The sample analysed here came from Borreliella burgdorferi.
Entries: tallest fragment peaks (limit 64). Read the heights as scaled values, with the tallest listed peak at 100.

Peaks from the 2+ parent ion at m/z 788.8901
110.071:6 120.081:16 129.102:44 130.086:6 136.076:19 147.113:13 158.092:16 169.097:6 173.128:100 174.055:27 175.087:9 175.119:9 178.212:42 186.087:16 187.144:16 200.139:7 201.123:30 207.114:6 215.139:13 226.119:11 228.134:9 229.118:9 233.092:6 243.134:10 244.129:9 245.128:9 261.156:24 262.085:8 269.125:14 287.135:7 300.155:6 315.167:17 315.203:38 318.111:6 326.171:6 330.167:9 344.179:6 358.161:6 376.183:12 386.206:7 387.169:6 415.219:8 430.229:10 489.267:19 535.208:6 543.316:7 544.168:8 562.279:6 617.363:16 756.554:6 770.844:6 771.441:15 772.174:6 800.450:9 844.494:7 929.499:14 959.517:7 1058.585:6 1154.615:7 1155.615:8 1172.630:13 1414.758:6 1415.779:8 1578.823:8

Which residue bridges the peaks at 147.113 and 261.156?
The peaks are 114.043 apart, matching asparagine (N) with residue mass 114.043.

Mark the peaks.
{"y1 +K": 147.113, "y2 +N": 261.156, "y3 +N(deam)": 376.183, "y4 +I": 489.267, "y5 +K": 617.363, "b2 +IE": 243.134, "b3 +D": 358.161, "y1-H2O": 129.102, "y1-NH3": 130.086, "y2-NH3": 244.129, "y10-CH4SO": 1155.615, "a2": 215.139, "a3": 330.167}

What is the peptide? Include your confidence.
IEDLNNM(ox)NKIN(deam)NK, good, 90%; IEDLNNM(ox)NKINN(deam)K, speculative, 5%

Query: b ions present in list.
b2 and b3.

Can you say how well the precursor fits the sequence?
Since the calculated m/z is 788.8854, the error works out to +5.9 ppm.

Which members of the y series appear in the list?
y1, y2, y3, y4 and y5.